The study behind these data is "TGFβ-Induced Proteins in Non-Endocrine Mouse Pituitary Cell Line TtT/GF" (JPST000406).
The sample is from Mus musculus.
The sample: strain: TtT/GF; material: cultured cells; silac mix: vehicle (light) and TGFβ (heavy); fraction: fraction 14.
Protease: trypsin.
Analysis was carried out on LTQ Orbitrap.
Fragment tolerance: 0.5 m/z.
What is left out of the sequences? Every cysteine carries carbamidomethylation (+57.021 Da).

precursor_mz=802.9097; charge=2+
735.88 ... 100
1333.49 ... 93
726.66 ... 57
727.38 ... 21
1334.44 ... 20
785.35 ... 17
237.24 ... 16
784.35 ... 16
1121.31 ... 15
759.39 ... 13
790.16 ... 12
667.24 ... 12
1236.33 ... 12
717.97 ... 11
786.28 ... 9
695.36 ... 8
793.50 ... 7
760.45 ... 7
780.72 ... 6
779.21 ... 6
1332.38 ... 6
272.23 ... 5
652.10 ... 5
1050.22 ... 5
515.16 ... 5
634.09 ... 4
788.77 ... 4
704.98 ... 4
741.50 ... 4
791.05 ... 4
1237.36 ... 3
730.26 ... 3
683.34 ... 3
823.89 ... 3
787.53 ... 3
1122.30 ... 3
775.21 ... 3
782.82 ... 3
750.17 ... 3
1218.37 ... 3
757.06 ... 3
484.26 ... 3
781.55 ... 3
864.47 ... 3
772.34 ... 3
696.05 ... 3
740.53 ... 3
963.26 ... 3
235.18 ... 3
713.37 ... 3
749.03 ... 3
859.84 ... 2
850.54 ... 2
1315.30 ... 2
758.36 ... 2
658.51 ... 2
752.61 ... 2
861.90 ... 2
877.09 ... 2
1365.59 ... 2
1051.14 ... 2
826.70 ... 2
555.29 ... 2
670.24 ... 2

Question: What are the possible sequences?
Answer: K(+6)HPDASVNFSEFSK(+6)
Probability correct: 0.99

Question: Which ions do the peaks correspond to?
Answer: 735.88 -> y13^2+, 1333.49 -> y12, 726.66 -> b13^2+ or y13-H2O^2+, 1334.44 -> y12 iso1, 1121.31 -> y10, 667.24 -> y12^2+, 1236.33 -> y11, 1050.22 -> y9, 1237.36 -> y11 iso1, 1122.30 -> y10 iso1, 750.17 -> y6, 963.26 -> y8, 1315.30 -> y12-H2O, 1365.59 -> b12, 1051.14 -> y9 iso1